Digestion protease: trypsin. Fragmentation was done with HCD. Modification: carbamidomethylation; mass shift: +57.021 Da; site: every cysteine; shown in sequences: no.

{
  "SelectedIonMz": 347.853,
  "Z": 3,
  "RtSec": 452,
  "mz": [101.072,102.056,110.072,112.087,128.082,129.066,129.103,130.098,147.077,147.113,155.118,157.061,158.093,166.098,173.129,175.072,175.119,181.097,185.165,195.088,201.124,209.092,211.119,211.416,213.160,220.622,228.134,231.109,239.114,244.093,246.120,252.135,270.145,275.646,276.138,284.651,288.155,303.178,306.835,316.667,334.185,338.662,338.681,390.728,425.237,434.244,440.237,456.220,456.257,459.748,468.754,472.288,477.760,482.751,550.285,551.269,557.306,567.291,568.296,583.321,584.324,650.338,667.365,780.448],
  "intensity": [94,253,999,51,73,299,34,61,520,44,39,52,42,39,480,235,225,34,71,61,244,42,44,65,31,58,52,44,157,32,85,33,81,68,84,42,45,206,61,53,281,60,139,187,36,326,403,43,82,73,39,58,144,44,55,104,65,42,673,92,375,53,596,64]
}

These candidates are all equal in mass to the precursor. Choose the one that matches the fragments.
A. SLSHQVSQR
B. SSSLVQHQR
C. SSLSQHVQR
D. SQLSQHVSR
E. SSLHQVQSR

B
Matched b and y ion counts: 5 for A, 13 for B, 8 for C, 2 for D and 5 for E.

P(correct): 0.99
Fragment annotation: 175.119 (y1 +R), 303.178 (y2 +Q), 440.237 (y3 +H), 220.622 (y3^2), 568.296 (y4 +Q), 284.651 (y4^2), 667.365 (y5 +V), 334.185 (y5^2), 780.448 (y6 +L), 390.728 (y6^2), 434.244 (y7^2 +S), 477.760 (y8^2 +S), 175.072 (b2 +SS), 158.093 (y1-NH3), 550.285 (y4-H2O), 551.269 (y4-NH3), 276.138 (y4-NH3^2), 650.338 (y5-NH3), 425.237 (y7-H2O^2), 468.754 (y8-H2O^2), 157.061 (b2-H2O), 244.093 (b3-H2O), 147.077 (a2), 173.129 (SL-CO internal), 185.165 (LV-CO internal), 201.124 (SL internal), 213.160 (LV internal), 228.134 (VQ internal), 270.145 (SSL-H2O internal), 288.155 (SSL internal), 101.072 (imm. Q), 110.072 (imm. H), 112.087 (imm. R-NH3)